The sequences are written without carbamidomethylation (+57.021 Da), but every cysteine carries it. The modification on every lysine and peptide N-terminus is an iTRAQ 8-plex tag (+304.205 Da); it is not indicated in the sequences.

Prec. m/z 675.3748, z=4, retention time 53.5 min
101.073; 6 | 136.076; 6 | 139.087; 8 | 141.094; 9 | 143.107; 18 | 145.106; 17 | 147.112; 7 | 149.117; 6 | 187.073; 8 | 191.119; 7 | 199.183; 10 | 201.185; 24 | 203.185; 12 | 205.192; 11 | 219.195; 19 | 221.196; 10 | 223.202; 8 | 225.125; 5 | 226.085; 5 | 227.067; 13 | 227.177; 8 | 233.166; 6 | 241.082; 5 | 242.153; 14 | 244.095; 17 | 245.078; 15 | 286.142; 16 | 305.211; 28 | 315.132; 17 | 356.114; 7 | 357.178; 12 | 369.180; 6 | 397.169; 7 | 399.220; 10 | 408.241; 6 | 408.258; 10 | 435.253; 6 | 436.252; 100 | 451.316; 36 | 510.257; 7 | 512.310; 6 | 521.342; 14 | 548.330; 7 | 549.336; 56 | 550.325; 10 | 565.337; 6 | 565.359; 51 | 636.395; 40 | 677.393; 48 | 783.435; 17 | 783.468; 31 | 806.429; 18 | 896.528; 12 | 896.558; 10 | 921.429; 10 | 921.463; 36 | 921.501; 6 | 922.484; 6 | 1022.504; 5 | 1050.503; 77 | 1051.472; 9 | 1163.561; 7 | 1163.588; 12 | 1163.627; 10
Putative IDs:
1. MLQEDELQDAVLLLFANK [near certain]
Molecular formula: C107[13C]14H200N28[15N]2O36S; Monoisotopic mass: 2697.4873 Da; Error: -6.4 ppm; Explained intensity: 59%
Peak annotations:
m/z 436.252: b1
m/z 1050.503: b6
m/z 549.336: b2
m/z 565.359: y2
m/z 677.393: b3
m/z 636.395: y3
m/z 921.463: b5
m/z 451.316: y1
m/z 783.468: y4
m/z 305.211: cleaved tag
m/z 806.429: b4
m/z 245.078: int ED
m/z 521.342: a2
m/z 227.067: int ED-H2O
m/z 1163.588: b7
m/z 357.178: int LQD
m/z 399.220: int DAVL
m/z 408.258: a1
m/z 548.330: y2-NH3
m/z 1022.504: a6

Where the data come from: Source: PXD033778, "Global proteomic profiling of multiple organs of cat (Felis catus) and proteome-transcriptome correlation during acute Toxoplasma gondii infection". Sample organism: Felis catus. Sample conditions: time: 7 days post-infection. The sample was digested using trypsin. Instrument = TripleTOF 5600.